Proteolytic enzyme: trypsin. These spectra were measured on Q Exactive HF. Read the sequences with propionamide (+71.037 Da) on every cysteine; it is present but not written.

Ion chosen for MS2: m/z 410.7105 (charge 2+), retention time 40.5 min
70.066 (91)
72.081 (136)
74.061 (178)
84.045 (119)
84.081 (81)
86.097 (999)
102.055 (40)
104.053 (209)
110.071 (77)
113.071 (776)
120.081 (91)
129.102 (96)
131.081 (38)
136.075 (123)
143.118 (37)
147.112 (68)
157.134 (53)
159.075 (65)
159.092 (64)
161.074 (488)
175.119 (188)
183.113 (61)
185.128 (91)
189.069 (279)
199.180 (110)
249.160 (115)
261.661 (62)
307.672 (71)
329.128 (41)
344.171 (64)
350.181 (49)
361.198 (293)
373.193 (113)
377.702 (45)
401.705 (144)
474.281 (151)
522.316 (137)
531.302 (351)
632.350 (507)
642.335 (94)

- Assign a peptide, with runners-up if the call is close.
  GMTGIWR
Assignment confidence: 0.99

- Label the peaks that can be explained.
  74.061 = immonium T, 86.097 = immonium L/I, 104.053 = immonium M, 131.081 = int TG-CO, 159.075 = int TG, 159.092 = immonium W, 161.074 = a2+, 175.119 = y1+, 189.069 = b2+, 307.672 = y5-H2O++, 329.128 = b4-H2O+, 344.171 = y2-NH3+, 361.198 = y2+, 373.193 = y6-H2O++, 401.705 = prec-H2O++, 474.281 = y3+, 531.302 = y4+, 632.350 = y5+